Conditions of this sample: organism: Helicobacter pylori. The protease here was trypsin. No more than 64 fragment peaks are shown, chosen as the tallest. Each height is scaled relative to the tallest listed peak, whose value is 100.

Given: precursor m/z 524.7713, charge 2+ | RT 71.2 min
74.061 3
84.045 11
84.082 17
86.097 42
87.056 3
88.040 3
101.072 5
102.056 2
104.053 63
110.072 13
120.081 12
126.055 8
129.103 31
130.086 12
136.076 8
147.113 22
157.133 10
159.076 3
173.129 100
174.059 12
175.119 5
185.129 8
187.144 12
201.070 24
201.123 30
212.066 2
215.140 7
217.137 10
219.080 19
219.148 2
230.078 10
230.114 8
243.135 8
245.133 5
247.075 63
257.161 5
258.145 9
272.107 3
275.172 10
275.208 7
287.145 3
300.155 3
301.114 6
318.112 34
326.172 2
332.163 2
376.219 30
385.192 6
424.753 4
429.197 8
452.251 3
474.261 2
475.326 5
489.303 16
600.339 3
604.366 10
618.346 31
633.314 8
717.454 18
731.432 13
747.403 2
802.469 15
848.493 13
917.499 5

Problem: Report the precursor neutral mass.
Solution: M = (m/z − 1.00728) × 2 = 1047.528 Da.

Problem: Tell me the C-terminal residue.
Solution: Lysine, K.

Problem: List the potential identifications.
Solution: MDALEITQK
Confidence: very strong

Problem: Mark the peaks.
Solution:
74.06  immonium T
84.05  immonium E-H2O
84.08  immonium K-NH3
86.10  immonium L/I
88.04  immonium D
101.07  immonium Q
102.06  immonium E
104.05  immonium M
129.10  y1-H2O
130.09  y1-NH3
147.11  y1
157.13  internal-AL-CO
185.13  internal-AL
187.14  internal-IT-CO
215.14  internal-IT
219.08  a2
230.11  internal-TQ
243.14  internal-LE
247.08  b2
257.16  y2-H2O
258.15  y2-NH3
275.17  y2
300.16  internal-DAL
318.11  b3
376.22  y3
429.20  internal-DALE
489.30  y4
600.34  y5-H2O
618.35  y5
731.43  y6
802.47  y7
917.50  y8

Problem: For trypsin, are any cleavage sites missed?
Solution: None.

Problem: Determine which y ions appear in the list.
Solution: y1, y2, y3, y4, y5, y6, y7 and y8.

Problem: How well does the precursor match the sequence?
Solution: The mass error is +1.0 ppm, as the calculated m/z is 524.7708.

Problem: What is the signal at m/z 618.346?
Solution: m/z 618.346 is identified as y5, representing the last 5 residues (EITQK), charge 1+.